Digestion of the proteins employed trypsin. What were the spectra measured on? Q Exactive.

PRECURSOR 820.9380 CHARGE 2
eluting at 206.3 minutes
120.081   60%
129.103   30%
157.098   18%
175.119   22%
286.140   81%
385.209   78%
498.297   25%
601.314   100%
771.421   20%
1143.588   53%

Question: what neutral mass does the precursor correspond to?
M = (m/z − 1.00728) × 2 = 1639.861 Da.

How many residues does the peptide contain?
Residues: 15.

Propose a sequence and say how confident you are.
[Carbamyl]-IEVIGSDLGLPMTPR - 0.90

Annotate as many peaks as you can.
  175.12 y(1)
  601.31 y(5)
  771.42 y(7)
  1143.59 y(11)
  157.10 b(1)
  286.14 b(2)
  385.21 b(3)
  498.30 b(4)
  129.10 a(1)

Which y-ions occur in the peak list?
y1, y5, y7 and y11.